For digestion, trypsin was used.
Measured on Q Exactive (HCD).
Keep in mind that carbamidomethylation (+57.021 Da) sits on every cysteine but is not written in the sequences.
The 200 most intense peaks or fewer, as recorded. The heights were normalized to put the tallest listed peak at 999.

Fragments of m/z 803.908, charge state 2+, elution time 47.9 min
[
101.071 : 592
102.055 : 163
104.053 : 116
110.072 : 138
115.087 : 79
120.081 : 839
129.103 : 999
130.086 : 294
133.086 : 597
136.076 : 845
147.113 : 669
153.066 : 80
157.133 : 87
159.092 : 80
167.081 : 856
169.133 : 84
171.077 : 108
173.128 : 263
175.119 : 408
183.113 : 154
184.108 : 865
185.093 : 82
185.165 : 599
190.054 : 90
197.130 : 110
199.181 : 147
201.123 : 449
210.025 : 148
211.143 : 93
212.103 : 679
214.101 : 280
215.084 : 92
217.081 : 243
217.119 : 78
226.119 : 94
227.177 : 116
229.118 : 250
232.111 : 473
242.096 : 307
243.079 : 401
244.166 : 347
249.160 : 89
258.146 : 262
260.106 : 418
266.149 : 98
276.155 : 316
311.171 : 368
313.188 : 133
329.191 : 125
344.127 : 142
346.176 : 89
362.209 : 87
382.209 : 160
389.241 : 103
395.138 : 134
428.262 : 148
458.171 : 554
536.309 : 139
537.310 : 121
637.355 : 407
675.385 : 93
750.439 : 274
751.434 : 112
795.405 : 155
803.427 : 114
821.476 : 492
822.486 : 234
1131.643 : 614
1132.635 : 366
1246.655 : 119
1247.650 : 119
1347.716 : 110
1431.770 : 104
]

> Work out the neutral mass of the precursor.
With 1.00728 as the proton mass, (m/z − 1.00728) × 2 = 1605.801 Da.

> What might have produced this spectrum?
QMTDPNVALTFLEK
Probability correct: 99%

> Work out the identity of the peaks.
| m/z | ion |
|---|---|
| 147.113 | y1 |
| 276.155 | y2 |
| 389.241 | y3 |
| 536.309 | y4 |
| 637.355 | y5 |
| 750.439 | y6 |
| 821.476 | y7 |
| 1131.643 | y10 |
| 1246.655 | y11 |
| 1347.716 | y12 |
| 260.106 | b2 |
| 129.103 | y1-H2O |
| 130.086 | y1-NH3 |
| 258.146 | y2-H2O |
| 242.096 | b2-H2O |
| 243.079 | b2-NH3 |
| 344.127 | b3-NH3 |
| 458.171 | b4-H2O |
| 101.071 | a1 |
| 232.111 | a2 |
| 795.405 | precursor-NH3++ |
| 184.108 | PN-CO internal |
| 212.103 | PN internal |
| 217.081 | TD internal |
| 311.171 | PNV internal |
| 362.209 | LTF internal |
| 382.209 | PNVA internal |
| 102.055 | E immonium |
| 104.053 | M immonium |
| 120.081 | F immonium |
| 822.486 | y7 M+1 |
| 1247.650 | y11 M+1 |

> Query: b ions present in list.
b2.

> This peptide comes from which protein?
26S proteasome non-ATPase regulatory subunit 13 (PSMD13, Q9UNM6), residues 86 to 99.